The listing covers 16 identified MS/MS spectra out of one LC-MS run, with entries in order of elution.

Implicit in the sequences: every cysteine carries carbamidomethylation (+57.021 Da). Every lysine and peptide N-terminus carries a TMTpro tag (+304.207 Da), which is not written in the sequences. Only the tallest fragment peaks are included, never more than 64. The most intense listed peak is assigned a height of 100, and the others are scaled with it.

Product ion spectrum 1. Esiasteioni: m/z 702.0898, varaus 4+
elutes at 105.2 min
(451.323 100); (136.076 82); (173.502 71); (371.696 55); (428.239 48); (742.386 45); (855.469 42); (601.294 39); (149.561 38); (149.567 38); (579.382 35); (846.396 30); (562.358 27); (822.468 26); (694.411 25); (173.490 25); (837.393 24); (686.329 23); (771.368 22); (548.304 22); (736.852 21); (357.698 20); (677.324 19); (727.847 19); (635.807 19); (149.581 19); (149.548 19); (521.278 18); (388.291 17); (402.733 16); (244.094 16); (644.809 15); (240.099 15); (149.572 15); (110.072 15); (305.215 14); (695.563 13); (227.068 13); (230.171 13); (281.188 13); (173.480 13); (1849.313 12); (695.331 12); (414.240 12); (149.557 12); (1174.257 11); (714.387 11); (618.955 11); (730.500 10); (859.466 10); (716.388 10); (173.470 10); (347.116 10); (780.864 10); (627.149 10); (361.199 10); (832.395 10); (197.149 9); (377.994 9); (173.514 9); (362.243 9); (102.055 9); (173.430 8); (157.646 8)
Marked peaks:
451.323	y1
136.076	imm Y
371.696	b4++
428.239	b5++
742.386	b4
855.469	b5
601.294	b7++
579.382	y2
846.396	b12++
562.358	y2-NH3
822.468	y4
694.411	y3
837.393	b12-H2O++
686.329	b9-H2O++
548.304	b2
736.852	b10-H2O++
635.807	b8-H2O++
521.278	b6++
402.733	y4-H2O++
244.094	QD internal
644.809	b8++
110.072	imm H
305.215	cleaved tag
695.331	b9++
714.387	a4
780.864	b11-NH3++
102.055	imm E
Likeliest peptide: QDGHLWCSTTSNYEQDQK
Reliability: 0.99
Modifications: only the fixed ones
Share of listed intensity explained: 57%
Measured neutral mass: 2804.330 Da

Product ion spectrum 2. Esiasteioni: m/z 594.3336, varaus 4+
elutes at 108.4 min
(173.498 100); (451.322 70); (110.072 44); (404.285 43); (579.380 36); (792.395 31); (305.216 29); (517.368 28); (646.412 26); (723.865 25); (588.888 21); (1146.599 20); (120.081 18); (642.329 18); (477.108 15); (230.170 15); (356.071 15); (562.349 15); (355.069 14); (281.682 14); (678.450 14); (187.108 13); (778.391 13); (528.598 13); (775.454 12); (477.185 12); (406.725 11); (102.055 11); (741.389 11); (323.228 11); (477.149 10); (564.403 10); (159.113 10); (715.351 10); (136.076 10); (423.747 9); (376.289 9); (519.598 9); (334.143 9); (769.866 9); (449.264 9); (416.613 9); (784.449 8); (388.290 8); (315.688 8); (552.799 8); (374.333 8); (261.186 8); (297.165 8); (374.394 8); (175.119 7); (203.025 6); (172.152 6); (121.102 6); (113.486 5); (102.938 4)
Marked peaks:
451.322	y1
110.072	imm H
404.285	b1
579.380	y2
792.395	b10++
305.216	cleaved tag
517.368	b2
646.412	b3
723.865	b9++
1146.599	b7
642.329	b8++
562.349	y2-NH3
281.682	y2-NH3++
678.450	y3
528.598	b10+++
775.454	b4
102.055	imm E
715.351	b9-NH3++
136.076	imm Y
376.289	a1
Likeliest peptide: VLEENQEHYHIVQK
Reliability: 0.99
Modifications: only the fixed ones
Share of listed intensity explained: 51%
Measured neutral mass: 2373.305 Da

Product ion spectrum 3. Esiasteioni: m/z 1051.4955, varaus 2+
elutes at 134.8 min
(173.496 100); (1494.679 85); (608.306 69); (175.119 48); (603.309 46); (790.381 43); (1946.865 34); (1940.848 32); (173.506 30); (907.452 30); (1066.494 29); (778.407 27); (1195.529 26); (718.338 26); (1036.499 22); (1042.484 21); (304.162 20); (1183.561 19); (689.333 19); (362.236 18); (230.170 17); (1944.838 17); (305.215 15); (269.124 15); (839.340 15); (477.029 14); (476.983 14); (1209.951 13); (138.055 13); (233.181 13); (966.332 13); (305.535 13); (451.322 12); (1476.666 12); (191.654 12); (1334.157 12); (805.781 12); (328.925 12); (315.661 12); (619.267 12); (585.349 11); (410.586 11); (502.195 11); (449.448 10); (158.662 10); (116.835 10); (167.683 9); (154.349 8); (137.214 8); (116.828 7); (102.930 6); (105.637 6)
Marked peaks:
1494.679	y14
608.306	b3
175.119	y1
790.381	y8
907.452	b6
1066.494	y10
778.407	b5
1195.529	y11
1036.499	b7
1042.484	precursor-H2O++
1183.561	b8
689.333	y7
362.236	b1
305.215	cleaved tag
1476.666	y14-H2O
Likeliest peptide: GMDGIEEFETGQGGSQR
Reliability: 0.99
Modifications: only the fixed ones
Share of listed intensity explained: 43%
Measured neutral mass: 2100.976 Da

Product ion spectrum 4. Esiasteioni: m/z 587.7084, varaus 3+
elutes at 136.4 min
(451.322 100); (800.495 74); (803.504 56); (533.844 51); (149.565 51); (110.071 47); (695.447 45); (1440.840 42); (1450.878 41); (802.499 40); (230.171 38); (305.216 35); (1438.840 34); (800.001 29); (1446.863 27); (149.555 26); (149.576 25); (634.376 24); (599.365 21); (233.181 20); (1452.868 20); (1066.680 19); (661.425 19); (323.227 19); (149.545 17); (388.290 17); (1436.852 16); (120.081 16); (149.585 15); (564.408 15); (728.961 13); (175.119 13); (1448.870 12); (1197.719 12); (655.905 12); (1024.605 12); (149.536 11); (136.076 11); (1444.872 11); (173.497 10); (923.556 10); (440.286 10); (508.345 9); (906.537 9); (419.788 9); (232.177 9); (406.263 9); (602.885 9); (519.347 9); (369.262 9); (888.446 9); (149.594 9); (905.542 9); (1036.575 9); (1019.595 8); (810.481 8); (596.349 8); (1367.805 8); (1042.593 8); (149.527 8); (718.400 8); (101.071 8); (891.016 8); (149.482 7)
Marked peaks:
451.322	y1
533.844	b4++
695.447	y3
305.216	cleaved tag
599.365	b5++
1066.680	b4
564.408	y2
1197.719	b5
655.905	b6++
1024.605	y6
923.556	y5
906.537	y5-NH3
419.788	b2++
369.262	b1++
905.542	y5-H2O
810.481	y4
Likeliest peptide: KTLDMIK
Reliability: 0.99
Modifications: only the fixed ones
Share of listed intensity explained: 28%
Measured neutral mass: 1760.103 Da

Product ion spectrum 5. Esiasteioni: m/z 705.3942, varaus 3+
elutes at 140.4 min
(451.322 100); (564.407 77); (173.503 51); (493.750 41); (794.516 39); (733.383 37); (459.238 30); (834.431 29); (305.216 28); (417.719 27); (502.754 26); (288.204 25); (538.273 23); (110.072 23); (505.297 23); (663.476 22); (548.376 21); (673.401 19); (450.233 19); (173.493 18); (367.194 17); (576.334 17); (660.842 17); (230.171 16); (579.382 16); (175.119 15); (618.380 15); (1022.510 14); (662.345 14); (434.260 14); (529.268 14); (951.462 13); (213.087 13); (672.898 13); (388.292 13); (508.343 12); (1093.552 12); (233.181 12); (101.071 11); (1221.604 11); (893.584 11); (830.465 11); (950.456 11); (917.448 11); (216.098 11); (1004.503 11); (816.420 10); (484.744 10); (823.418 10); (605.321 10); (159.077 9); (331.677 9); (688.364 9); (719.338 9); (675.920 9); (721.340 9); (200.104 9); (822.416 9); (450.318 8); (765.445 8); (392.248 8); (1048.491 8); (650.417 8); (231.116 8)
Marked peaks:
451.322	y1
564.407	y2
794.516	y4
733.383	b6
834.431	b7
305.216	cleaved tag
663.476	y3
1022.510	b9
662.345	b5
1093.552	b10
101.071	imm Q
1221.604	b11
893.584	y5
1004.503	b9-H2O
816.420	b7-H2O
605.321	b4
Likeliest peptide: GEGGGATTSAQVMVIK
Reliability: 0.90
Modifications: only the fixed ones
Share of listed intensity explained: 37%
Measured neutral mass: 2113.161 Da

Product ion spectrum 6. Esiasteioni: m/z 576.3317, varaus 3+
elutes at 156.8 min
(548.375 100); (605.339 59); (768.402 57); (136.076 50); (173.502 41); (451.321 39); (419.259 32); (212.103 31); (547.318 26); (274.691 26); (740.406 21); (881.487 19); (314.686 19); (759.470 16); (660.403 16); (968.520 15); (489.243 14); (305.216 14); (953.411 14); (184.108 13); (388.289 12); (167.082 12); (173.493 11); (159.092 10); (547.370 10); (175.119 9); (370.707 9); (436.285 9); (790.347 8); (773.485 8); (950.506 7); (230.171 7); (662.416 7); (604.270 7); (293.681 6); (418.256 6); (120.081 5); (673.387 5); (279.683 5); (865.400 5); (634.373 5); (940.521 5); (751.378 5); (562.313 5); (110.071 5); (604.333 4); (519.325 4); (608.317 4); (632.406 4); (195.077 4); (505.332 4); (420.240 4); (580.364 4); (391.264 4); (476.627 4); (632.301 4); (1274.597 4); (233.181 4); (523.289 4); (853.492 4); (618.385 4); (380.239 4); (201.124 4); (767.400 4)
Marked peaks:
548.375	y2
605.339	b2
768.402	b3
136.076	imm Y
451.321	y1
419.259	b1
212.103	PN internal
274.691	y2++
740.406	a3
881.487	b4
759.470	y4
968.520	b5
305.216	cleaved tag
184.108	PN-CO internal
159.092	imm W
950.506	b5-H2O
662.416	y3
940.521	a5
751.378	b3-NH3
391.264	a1
853.492	a4
380.239	y4++
201.124	IS internal
Likeliest peptide: NWYISPNPK
Reliability: 0.99
Modifications: only the fixed ones
Share of listed intensity explained: 61%
Measured neutral mass: 1725.973 Da

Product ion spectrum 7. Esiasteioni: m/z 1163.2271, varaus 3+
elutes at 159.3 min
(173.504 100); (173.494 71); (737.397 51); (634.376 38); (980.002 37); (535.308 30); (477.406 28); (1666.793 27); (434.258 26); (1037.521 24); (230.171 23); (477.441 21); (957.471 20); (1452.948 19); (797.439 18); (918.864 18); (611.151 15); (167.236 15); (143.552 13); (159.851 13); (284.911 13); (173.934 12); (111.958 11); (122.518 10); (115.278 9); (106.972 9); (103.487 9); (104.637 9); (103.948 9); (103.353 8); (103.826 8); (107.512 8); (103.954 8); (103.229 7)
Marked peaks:
737.397	y6
634.376	b3
980.002	y14++
535.308	b2
434.258	b1
1037.521	y15++
957.471	b5
797.439	b4
Likeliest peptide: ETVYCLNDDDETEVSKEDTIQGYR
Reliability: 0.90
Modifications: only the fixed ones
Share of listed intensity explained: 33%
Measured neutral mass: 3486.659 Da

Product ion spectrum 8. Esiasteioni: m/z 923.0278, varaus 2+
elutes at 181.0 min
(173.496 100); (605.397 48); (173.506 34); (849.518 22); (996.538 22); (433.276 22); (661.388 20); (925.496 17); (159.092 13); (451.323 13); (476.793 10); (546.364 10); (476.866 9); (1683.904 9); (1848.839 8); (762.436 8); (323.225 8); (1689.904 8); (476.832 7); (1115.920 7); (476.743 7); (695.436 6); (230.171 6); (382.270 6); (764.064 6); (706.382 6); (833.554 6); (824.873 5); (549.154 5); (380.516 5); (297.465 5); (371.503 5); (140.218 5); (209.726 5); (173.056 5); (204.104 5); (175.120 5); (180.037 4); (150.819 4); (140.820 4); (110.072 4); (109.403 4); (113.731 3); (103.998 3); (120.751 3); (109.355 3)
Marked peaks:
605.397	y3
849.518	y5
996.538	b6
433.276	b1
661.388	b3
925.496	b5
451.323	y1
546.364	b2
762.436	b4
Likeliest peptide: QLDTYAPFPGK
Reliability: 0.99
Modifications: only the fixed ones
Share of listed intensity explained: 35%
Measured neutral mass: 1844.041 Da

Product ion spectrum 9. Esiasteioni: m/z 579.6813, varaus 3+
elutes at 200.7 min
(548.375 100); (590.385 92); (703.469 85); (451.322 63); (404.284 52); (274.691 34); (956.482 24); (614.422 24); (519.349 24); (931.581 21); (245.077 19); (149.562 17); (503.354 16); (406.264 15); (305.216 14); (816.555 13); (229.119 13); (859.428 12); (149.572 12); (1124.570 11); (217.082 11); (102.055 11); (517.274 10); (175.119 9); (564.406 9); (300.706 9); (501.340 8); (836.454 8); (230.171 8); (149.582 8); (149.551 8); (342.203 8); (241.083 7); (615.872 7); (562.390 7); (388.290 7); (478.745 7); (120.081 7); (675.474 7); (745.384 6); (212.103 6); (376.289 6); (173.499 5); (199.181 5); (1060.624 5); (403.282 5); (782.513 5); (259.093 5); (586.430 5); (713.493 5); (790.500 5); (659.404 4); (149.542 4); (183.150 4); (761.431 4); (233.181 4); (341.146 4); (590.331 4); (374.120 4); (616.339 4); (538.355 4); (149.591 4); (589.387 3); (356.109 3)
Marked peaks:
548.375	y2
590.385	b3
703.469	b4
451.322	y1
274.691	y2++
519.349	b2
931.581	b6
245.077	DE internal
406.264	b1
305.216	cleaved tag
816.555	b5
229.119	LD internal
217.082	DE-CO internal
102.055	imm E
501.340	b2-H2O
342.203	LLD internal
241.083	EE-H2O internal
562.390	a3
675.474	a4
1060.624	b7
259.093	EE internal
659.404	y3-H2O
374.120	DEE internal
356.109	DEE-H2O internal
Likeliest peptide: TLALLDEEPK
Reliability: 0.99
Modifications: only the fixed ones
Share of listed intensity explained: 62%
Measured neutral mass: 1736.022 Da

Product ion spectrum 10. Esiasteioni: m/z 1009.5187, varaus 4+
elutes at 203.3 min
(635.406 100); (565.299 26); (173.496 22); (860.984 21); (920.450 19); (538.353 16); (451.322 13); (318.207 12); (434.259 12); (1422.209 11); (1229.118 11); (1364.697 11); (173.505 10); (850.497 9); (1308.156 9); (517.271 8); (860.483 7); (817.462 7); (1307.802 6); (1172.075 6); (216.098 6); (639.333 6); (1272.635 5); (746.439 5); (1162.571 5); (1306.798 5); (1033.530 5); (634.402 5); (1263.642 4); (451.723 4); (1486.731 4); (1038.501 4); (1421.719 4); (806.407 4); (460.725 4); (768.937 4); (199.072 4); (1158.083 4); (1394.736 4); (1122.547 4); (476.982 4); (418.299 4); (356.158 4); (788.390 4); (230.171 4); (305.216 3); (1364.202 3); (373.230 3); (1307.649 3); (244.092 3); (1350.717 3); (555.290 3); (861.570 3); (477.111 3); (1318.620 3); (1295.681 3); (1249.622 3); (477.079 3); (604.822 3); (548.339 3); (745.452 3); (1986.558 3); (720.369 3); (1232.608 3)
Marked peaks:
635.406	y3
565.299	b2
920.450	b6
538.353	y2
451.322	y1
318.207	y3++
434.259	b1
1422.209	b24++ iso1
1364.697	b23++ iso1
850.497	y5
1308.156	b22++ iso1
1172.075	b19++
216.098	QS internal
746.439	y4-NH3
1162.571	b8
1033.530	b7
1038.501	b16++
1421.719	b24++
806.407	b5
1122.547	b18++
356.158	PGSN internal
788.390	b5-H2O
305.216	cleaved tag
1364.202	b23++
373.230	y4-H2O++
1307.649	b22++
244.092	DQ internal
1318.620	b10-H2O
745.452	y4-H2O
Likeliest peptide: EMPGSNIESSPEVEERPAVLSALDQSQSQPSK
Reliability: 0.99
Modifications: only the fixed ones
Share of listed intensity explained: 62%
Measured neutral mass: 4034.046 Da

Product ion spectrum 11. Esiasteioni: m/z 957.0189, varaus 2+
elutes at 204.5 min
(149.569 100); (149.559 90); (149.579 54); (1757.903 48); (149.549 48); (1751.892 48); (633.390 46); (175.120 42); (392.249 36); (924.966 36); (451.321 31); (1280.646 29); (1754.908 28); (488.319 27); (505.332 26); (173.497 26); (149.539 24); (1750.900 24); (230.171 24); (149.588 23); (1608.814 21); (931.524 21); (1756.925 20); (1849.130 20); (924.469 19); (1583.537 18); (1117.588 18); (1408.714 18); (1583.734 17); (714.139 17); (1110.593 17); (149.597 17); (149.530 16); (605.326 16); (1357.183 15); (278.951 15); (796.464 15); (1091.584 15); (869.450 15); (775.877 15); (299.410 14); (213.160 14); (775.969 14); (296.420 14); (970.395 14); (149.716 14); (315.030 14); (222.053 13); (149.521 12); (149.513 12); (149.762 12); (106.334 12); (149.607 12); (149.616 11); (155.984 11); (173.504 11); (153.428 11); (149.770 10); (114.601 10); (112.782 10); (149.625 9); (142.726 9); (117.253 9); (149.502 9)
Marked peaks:
633.390	b3
175.120	y1
392.249	b1
1280.646	y11
488.319	y4
505.332	b2
931.524	y8
1117.588	y10
1408.714	y12
1110.593	b7
796.464	b4
Likeliest peptide: SLQYGEQVSEILSR
Reliability: 0.99
Modifications: only the fixed ones
Share of listed intensity explained: 20%
Measured neutral mass: 1912.023 Da

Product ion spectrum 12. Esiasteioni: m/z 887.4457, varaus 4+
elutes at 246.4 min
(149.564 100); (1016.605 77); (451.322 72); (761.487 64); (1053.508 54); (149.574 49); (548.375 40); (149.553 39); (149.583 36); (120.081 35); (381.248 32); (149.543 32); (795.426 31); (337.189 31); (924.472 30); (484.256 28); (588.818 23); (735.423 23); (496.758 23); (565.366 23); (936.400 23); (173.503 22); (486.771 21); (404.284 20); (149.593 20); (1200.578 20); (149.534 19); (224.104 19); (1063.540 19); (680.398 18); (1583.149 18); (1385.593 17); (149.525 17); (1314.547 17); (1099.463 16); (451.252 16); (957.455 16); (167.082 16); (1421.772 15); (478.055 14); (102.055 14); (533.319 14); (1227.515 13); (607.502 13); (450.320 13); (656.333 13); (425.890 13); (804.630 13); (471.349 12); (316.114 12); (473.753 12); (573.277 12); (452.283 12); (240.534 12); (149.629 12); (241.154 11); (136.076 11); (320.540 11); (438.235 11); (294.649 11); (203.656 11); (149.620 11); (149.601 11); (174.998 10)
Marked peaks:
1016.605	y7
451.322	y1
761.487	y4
1053.508	b6
120.081	imm F
381.248	y4++
795.426	b4
924.472	b5
565.366	y2
404.284	b1
1200.578	b7
680.398	b3
102.055	imm E
316.114	GEE internal
Likeliest peptide: VEFDEEFSGTPAEGTGEETLTPSAPVNK
Reliability: 0.90
Modifications: only the fixed ones
Share of listed intensity explained: 34%
Measured neutral mass: 3545.754 Da

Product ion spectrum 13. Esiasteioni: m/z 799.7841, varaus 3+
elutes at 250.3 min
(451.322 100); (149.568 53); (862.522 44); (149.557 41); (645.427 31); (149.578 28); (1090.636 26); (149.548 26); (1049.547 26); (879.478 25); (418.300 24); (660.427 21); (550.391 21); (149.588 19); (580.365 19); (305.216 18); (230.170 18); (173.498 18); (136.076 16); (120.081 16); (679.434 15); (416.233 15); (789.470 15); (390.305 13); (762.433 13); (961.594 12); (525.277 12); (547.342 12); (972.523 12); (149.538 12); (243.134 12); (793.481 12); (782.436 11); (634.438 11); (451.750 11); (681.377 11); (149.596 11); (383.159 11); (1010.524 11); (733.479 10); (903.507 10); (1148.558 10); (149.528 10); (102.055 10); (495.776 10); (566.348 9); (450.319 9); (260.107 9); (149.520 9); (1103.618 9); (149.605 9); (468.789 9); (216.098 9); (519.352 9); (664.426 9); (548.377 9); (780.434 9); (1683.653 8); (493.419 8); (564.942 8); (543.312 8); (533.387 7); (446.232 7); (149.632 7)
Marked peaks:
451.322	y1
862.522	y5-NH3
1090.636	y8-H2O
660.427	b3
550.391	y2
305.216	cleaved tag
679.434	y3
789.470	b4
547.342	b2
972.523	b6-H2O
903.507	b5
102.055	imm E
1103.618	b7
519.352	a2
Likeliest peptide: ELIENSLDAGATSIEVK
Reliability: 0.98
Modifications: only the fixed ones
Share of listed intensity explained: 31%
Measured neutral mass: 2396.330 Da

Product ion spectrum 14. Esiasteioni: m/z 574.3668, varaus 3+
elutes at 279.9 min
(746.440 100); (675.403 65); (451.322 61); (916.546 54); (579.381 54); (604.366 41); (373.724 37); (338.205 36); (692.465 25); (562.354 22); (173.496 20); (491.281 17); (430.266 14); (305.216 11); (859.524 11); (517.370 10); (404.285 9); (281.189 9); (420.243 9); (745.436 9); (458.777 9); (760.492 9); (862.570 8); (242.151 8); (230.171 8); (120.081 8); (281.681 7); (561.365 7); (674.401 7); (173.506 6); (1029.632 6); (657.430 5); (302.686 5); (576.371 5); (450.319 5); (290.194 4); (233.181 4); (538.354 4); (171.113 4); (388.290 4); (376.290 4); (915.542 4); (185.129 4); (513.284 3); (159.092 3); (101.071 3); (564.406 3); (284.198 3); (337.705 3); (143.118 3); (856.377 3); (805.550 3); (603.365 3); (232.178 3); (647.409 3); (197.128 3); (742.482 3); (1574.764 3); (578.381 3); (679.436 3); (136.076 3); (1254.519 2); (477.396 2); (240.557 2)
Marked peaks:
746.440	b5
675.403	b4
451.322	y1
916.546	b7
579.381	y2
604.366	b3
692.465	y3
562.354	y2-NH3
491.281	b2
305.216	cleaved tag
859.524	b6
420.243	b1
862.570	y5
242.151	LQ internal
281.681	y2-NH3++
1029.632	b8
576.371	a3
290.194	y2++
171.113	LG internal
185.129	AI internal
101.071	imm Q
284.198	LGL internal
143.118	LG-CO internal
805.550	y4
647.409	a4
Likeliest peptide: DAIAALGLLQK
Reliability: 0.99
Modifications: only the fixed ones
Share of listed intensity explained: 66%
Measured neutral mass: 1720.079 Da

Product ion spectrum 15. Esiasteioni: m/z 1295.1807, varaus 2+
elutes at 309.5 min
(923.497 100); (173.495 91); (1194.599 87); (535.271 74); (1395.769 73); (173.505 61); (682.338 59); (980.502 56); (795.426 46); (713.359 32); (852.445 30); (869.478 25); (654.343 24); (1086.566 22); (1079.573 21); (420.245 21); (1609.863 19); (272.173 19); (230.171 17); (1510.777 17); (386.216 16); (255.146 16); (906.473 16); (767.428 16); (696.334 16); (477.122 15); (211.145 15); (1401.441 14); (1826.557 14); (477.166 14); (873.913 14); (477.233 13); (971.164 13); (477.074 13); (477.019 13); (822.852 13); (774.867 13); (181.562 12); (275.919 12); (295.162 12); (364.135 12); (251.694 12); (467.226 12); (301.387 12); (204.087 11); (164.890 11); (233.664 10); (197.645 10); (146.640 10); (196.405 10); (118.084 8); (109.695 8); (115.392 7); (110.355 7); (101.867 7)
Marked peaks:
923.497	y8
1194.599	b8
535.271	b2
1395.769	y12
682.338	b3
980.502	b6
795.426	b4
713.359	y6
852.445	b5
654.343	a3
1086.566	y9
1079.573	b7
420.245	b1
1609.863	y14
272.173	y2
386.216	y3
255.146	y2-NH3
906.473	y8-NH3
767.428	a4
696.334	y6-NH3
211.145	PL internal
Likeliest peptide: DDFLGQVDVPLYPLPTENPR
Reliability: 0.98
Modifications: only the fixed ones
Share of listed intensity explained: 59%
Measured neutral mass: 2588.347 Da

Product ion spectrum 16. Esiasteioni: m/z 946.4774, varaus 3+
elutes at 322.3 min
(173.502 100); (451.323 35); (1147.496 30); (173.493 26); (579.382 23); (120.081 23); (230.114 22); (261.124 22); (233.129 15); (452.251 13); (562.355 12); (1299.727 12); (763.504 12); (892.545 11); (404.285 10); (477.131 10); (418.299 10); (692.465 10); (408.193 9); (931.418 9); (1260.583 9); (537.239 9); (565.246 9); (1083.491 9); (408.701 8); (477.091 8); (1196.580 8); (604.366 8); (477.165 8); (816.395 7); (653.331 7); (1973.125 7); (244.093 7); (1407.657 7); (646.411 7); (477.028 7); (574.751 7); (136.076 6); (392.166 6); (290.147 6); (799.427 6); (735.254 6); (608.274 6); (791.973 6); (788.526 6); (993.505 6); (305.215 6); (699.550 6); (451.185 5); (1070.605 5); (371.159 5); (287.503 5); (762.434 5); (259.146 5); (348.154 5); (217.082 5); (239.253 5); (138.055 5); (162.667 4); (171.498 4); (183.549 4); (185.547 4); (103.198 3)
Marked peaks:
451.323	y1
1147.496	b7
579.382	y2
120.081	imm F
452.251	b1
562.355	y2-NH3
1299.727	y8
763.504	y4
892.545	y5
692.465	y3
408.193	PYF internal
931.418	b5
1260.583	b8
537.239	PYFE internal
1083.491	b7-CH4SO
1196.580	b8-CH4SO
816.395	b4
653.331	b3
1407.657	b9
136.076	imm Y
392.166	MPY internal
608.274	PYFEA internal
305.215	cleaved tag
Likeliest peptide: M[Oxidation]SNYDTDLFMPYFEAIQK
Reliability: 0.99
Modifications: oxidation on M1
Share of listed intensity explained: 41%
Measured neutral mass: 2836.410 Da

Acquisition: Sample: Mus musculus. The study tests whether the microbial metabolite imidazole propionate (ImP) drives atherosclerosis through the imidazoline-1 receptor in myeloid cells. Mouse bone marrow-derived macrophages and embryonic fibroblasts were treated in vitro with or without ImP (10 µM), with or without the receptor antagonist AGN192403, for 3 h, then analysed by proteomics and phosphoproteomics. Proteins were subjected to digestion with trypsin. How were the spectra acquired? On Orbitrap Fusion, using HCD.